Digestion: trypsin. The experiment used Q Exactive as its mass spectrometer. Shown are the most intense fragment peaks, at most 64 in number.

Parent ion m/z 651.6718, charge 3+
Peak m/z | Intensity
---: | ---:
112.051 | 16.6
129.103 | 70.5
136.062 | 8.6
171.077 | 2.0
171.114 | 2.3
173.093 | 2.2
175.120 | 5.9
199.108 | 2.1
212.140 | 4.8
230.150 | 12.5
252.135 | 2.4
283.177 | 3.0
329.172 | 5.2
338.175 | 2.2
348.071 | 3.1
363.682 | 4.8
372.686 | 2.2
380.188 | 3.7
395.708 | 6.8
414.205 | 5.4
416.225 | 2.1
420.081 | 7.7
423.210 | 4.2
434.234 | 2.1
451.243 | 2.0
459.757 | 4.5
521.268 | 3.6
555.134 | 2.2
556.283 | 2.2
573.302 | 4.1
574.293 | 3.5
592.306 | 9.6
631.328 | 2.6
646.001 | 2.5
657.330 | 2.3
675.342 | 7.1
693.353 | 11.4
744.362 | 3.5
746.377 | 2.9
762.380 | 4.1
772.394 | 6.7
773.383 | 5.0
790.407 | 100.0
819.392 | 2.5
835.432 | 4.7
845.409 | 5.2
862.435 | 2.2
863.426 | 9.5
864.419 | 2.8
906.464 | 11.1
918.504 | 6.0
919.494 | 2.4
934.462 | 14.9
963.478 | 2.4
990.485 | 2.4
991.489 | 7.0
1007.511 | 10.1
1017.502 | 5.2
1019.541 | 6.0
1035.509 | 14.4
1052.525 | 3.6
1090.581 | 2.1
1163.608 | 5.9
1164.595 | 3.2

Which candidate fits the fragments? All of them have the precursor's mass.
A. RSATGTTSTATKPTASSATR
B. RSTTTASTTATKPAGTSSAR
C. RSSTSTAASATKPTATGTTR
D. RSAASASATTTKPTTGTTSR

Option A: RSATGTTSTATKPTASSATR. Ion types: b and y; matched: 20 for A, 3 for B, 3 for C and 3 for D.

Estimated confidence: almost certain, 99%
Explained peaks: 175.120 is y1 +R, 434.234 is y4 +SAT, 521.268 is y5 +S, 592.306 is y6 +A, 693.353 is y7 +T, 790.407 is y8 +P, 395.708 is y8++, 918.504 is y9 +K, 459.757 is y9++, 1019.541 is y10 +T, 1090.581 is y11 +A, 416.225 is b4, 574.293 is b6 +GT, 675.342 is b7 +T, 338.175 is b7++, 762.380 is b8 +S, 863.426 is b9 +T, 934.462 is b10 +A, 1035.509 is b11 +T, 1163.608 is b12 +K, 252.135 is y5-H2O++, 772.394 is y8-H2O, 773.383 is y8-NH3, 451.243 is y9-NH3++, 631.328 is y13-NH3++, 556.283 is b6-H2O, 657.330 is b7-H2O, 329.172 is b7-H2O++, 744.362 is b8-H2O, 372.686 is b8-H2O++, 845.409 is b9-H2O, 423.210 is b9-H2O++, 1017.502 is b11-H2O, 573.302 is b12-H2O++, 835.432 is a9, 906.464 is a10, 1007.511 is a11, 646.001 is precursor-NH3+++, 171.114 is internal PT-CO, 173.093 is internal AT, 199.108 is internal PT, 212.140 is internal TK-H2O, 230.150 is internal TK